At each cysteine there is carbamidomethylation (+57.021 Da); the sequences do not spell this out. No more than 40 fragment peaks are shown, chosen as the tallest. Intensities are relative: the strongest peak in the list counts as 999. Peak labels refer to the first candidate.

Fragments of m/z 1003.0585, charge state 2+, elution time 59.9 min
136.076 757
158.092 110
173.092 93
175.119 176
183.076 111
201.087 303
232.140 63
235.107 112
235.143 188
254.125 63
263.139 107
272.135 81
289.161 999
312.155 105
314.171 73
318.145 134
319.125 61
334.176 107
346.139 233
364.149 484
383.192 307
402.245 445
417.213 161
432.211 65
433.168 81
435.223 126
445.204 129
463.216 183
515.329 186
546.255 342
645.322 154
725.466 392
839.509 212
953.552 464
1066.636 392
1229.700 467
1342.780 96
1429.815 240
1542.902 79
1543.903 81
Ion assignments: [(289.16, "y3"), (136.08, "imm(Y)"), (364.15, "b3"), (1229.70, "y11"), (953.55, "y9"), (402.25, "y4"), (1066.64, "y10"), (725.47, "y7"), (201.09, "b2"), (1429.82, "y13"), (346.14, "b3-H2O"), (839.51, "y8"), (235.14, "int YV-CO"), (515.33, "y5"), (463.22, "b4"), (175.12, "y1"), (645.32, "b6-H2O"), (445.20, "b4-H2O"), (435.22, "a4"), (235.11, "int AY"), (183.08, "b2-H2O"), (158.09, "y1-NH3"), (334.18, "int AYV"), (263.14, "int YV"), (1342.78, "y12"), (173.09, "a2"), (1543.90, "y14 iso1"), (272.14, "y3-NH3"), (1542.90, "y14"), (232.14, "y2")]
Call: EAYVISLYINNPLLIGGR
Match confidence: very strong
Mods: none | Molecular formula: C93H149N23O26 | Calculated mass: 2004.1044 Da | Error: -1.0 ppm | Share of listed intensity explained: 84% | From protein: Polyglutamylase complex subunit TTLL1 (TTLL1, O95922) | Position in protein: 176-193 | Organism: Homo sapiens | Neutral mass: 2004.102 Da | Order taken from the database: E1-A2, P12-L13

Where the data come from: Sample: Homo sapiens. Digested with trypsin. The technique used to fragment the peptides was HCD.